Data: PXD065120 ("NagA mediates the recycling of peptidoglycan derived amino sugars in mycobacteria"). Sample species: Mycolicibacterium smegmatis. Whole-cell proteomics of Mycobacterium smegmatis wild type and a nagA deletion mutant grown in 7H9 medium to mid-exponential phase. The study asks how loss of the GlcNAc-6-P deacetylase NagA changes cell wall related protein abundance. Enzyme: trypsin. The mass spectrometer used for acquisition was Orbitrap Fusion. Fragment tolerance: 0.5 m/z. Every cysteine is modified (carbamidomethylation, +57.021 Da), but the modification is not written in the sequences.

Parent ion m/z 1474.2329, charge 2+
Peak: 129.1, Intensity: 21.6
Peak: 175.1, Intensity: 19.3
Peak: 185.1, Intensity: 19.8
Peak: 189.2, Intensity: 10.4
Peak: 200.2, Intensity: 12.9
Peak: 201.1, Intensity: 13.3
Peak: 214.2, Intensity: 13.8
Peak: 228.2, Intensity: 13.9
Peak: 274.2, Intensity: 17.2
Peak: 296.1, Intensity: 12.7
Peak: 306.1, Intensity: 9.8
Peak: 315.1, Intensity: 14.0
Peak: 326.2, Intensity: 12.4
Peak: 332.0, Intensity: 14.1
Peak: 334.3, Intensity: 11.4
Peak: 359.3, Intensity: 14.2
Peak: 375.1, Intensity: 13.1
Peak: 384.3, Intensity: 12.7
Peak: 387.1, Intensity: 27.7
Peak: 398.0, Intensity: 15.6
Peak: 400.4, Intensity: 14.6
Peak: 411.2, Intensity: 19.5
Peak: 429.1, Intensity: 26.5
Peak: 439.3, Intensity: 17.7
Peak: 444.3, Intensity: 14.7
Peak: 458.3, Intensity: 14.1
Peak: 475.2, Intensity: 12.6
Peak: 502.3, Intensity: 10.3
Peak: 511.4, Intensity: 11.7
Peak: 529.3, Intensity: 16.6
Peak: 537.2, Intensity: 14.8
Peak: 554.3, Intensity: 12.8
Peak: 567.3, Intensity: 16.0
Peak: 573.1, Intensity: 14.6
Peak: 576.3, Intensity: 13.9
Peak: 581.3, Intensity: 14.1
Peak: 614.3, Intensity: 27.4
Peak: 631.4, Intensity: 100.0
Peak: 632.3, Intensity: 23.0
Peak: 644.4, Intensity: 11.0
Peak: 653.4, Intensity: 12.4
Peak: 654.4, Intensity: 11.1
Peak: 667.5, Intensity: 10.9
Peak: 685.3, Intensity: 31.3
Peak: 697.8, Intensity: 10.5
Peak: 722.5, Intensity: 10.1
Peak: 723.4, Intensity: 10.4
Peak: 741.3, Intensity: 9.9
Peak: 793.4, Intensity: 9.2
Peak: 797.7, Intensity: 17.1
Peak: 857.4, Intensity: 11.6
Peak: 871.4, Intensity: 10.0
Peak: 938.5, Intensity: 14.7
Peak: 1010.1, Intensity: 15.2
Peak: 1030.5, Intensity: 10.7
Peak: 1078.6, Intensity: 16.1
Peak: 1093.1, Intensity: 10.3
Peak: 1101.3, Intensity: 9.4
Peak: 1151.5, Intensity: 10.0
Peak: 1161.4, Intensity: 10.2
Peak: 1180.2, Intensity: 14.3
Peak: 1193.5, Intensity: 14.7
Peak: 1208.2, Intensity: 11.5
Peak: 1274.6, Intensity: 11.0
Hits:
1. VGAFGTGLVTAVSNPAAQIDFANDPFPDR (high, 90%)
Elemental formula: C132H199N35O42
Precursor error: +0.0 ppm
Share of listed intensity explained: 34%
Backbone bonds with an ion: 9 of 28
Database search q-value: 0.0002
Measured neutral mass: 2946.451 Da
Peak assignments: y1 175.1; y3 387.1; y5 631.4; y9 1078.6; y10 1193.5; y23 2+ 1208.2; b3 228.2; b4 375.1; b14 1274.6; y5-NH3 614.3; b8-H2O 685.3; a2 129.1; a3 200.2; y5 isotope 632.3